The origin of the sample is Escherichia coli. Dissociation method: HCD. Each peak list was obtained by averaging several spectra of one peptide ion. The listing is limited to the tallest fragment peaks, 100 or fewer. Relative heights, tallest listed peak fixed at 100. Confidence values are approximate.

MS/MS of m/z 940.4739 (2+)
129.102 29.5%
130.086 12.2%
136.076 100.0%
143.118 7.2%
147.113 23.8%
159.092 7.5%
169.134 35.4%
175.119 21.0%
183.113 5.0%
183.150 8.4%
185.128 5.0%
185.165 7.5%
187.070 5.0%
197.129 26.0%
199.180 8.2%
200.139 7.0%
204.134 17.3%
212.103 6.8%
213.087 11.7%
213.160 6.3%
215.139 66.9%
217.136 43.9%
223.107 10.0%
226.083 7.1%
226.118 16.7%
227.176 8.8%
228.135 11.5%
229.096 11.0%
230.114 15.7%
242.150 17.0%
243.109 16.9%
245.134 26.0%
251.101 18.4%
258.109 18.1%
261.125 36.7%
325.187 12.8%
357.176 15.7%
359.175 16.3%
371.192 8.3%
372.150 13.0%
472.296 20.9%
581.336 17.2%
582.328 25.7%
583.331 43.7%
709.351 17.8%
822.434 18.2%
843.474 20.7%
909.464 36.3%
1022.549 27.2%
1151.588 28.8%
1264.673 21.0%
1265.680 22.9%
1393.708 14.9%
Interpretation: MLNQELELSLNMAFAR 99%
Chemical formula: C81H134N22O25S2; Monoisotopic mass: 1878.9332 Da; Stretches of unproven order: M1-L2, N11-A15
Ion assignments:
a2: 217.136
y8: 909.464
y10: 1151.588
y9: 1022.549
b2: 245.134
y11 iso1: 1265.680
y11: 1264.673
y1: 175.119
y7: 822.434
y6: 709.351
b3: 359.175
y12: 1393.708
internal NQE: 372.150
internal QEL: 371.192